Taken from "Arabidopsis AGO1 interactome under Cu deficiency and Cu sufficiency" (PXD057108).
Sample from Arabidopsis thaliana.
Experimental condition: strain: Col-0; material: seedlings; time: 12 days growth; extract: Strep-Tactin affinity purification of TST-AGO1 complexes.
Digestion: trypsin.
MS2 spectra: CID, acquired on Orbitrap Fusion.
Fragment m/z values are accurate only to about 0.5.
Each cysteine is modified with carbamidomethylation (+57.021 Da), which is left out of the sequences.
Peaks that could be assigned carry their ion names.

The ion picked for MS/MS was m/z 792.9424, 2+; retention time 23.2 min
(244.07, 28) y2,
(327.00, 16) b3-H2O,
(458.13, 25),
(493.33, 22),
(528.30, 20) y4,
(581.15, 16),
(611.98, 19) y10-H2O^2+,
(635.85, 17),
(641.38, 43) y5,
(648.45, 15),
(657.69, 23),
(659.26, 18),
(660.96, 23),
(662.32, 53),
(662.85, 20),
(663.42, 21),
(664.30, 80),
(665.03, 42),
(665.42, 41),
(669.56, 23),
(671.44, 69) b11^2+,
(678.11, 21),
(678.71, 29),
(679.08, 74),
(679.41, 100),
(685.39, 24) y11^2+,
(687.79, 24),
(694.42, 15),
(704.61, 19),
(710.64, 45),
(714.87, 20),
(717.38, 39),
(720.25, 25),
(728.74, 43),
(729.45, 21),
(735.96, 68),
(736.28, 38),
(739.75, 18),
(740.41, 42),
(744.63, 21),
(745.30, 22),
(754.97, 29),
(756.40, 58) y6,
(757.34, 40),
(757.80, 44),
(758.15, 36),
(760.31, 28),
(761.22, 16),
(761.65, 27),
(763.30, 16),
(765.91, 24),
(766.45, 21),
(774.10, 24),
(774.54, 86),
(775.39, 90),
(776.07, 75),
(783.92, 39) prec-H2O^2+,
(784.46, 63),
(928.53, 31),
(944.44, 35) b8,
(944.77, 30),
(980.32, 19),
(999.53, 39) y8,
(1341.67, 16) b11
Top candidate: SKEQINEDIKRPK, almost certain
Molecular formula: C67H117N21O23
Precursor error: +4.5 ppm
Explained intensity: 18%
Neutral mass: 1583.870 Da
Order taken from the database: S1-K2, E3-I5, N6-E7, K10-R11, P12-K13